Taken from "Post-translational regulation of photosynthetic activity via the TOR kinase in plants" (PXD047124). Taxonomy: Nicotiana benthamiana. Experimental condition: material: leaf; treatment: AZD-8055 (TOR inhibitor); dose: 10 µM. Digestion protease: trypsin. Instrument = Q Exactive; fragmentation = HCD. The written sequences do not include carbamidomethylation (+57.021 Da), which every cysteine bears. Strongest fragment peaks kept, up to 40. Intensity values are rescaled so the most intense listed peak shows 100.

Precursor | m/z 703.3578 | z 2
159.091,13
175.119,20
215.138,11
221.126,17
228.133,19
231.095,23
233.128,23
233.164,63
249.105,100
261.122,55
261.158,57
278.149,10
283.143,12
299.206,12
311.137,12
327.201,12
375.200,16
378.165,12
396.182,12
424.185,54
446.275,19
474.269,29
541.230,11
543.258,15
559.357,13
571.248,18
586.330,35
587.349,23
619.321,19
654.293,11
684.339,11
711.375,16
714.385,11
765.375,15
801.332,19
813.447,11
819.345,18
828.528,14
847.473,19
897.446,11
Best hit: IFVGGLPYYFTE (secure)
Theoretical neutral mass: 1404.6966 Da
Specificity: one end was not made by the enzyme
Order not shown by the fragments: I1-F2, V3-G5, P7-Y8, T11-E12
Interpreted peaks:
159.091,13 none
175.119,20 none
215.138,11 none
221.126,17 none
228.133,19 GGL internal
231.095,23 y2-18
233.128,23 PY-28 internal
233.164,63 a2
249.105,100 y2
261.122,55 PY internal
261.158,57 b2
278.149,10 none
283.143,12 YF-28 internal
299.206,12 none
311.137,12 YF internal
327.201,12 VGGL internal
375.200,16 none
378.165,12 y3-18
396.182,12 y3
424.185,54 PYY internal
446.275,19 a5
474.269,29 b5
541.230,11 y4-18
543.258,15 none
559.357,13 a6
571.248,18 PYYF internal
586.330,35 none
587.349,23 b6
619.321,19 none
654.293,11 none
684.339,11 none
711.375,16 none
714.385,11 none
765.375,15 none
801.332,19 y6-18
813.447,11 none
819.345,18 y6
828.528,14 none
847.473,19 b8
897.446,11 none